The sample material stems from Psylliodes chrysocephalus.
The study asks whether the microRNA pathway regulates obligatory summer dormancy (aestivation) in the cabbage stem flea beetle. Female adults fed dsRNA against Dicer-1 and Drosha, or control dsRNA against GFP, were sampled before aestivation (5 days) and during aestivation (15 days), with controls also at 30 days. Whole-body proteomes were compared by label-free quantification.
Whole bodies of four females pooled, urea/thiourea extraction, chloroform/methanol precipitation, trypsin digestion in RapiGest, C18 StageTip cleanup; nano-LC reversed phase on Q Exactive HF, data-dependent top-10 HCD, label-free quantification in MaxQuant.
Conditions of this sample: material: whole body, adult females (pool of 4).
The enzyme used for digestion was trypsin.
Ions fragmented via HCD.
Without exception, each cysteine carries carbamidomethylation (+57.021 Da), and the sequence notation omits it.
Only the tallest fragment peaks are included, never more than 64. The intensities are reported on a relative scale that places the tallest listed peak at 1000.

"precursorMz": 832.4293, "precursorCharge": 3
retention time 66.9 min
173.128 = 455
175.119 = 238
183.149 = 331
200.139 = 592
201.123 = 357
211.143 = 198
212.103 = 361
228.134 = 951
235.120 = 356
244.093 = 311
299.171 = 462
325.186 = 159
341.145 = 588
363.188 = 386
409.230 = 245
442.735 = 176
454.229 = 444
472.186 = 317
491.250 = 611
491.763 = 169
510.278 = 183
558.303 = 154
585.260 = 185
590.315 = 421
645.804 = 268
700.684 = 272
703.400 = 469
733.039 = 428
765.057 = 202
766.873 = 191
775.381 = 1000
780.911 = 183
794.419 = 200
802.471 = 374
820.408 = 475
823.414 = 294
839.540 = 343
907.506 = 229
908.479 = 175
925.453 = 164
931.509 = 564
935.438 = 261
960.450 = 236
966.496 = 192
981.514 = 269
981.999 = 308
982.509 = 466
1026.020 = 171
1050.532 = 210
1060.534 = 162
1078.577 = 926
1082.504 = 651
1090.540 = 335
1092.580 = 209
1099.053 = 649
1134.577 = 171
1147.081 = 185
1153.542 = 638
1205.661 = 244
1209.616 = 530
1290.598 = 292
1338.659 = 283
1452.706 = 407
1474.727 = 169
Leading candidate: NLAPHLDFIALHAFDFYTPHR (99%)
Modifications: none | Formula: C119H167N31O29 | Backbone bonds with an ion: 15 of 20 | Order not shown by the fragments: N1-L2, D7-I9, F16-Y17, P19-H20
Assigned peaks: y1 (175.119), a2 (200.139), b2 (228.134), b3 (299.171), y3 (409.230), y4 (510.278), y10^2 (645.804), y18^3 (733.039), b14^2 (780.911), y6 (820.408), y15^2 (925.453), y7 (935.438), y16^2 (981.999), y16^2 iso1 (982.509), y17^2 (1050.532), y8 (1082.504), y18-NH3^2 (1090.540), b10 (1092.580), y18^2 (1099.053), y19^2 (1134.577), y9 (1153.542), b11 (1205.661), y10 (1290.598), y12 (1474.727)